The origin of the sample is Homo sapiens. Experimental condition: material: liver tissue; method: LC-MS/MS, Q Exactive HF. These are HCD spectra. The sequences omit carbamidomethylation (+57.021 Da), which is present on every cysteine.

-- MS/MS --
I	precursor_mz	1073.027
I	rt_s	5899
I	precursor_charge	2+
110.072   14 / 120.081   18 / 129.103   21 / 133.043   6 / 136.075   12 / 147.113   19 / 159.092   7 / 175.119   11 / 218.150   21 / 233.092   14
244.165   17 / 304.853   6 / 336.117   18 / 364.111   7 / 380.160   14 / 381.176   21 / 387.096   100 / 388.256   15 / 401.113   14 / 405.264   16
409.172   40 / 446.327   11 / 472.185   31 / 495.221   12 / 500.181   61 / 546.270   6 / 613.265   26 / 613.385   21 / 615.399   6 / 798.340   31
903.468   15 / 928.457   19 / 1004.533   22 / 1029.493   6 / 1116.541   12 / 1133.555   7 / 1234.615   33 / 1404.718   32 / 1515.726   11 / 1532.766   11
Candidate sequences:
- [Gln->pyro-Glu]-QDCIIQGLTETGTDLEAVAK (prob. 90%)
PTMs: cyclisation to pyroglutamate on the N-terminus; Elemental formula: C90H149N23O35S; Intensity explained: 59%; Order not fixed by the main ion series: Q1-C3, G12-E16, A17-V18
Explained peaks:
387.096,b3
500.181,b4
1234.615,y12
1404.718,y14
472.185,a4
798.340,b7
613.265,b5
1004.533,y10
218.150,y2
129.103,y1-H2O
147.113,y1
388.256,y4
903.468,y9
1116.541,y11-NH3
1532.766,y15
1133.555,y11
133.043,imm. C(cam)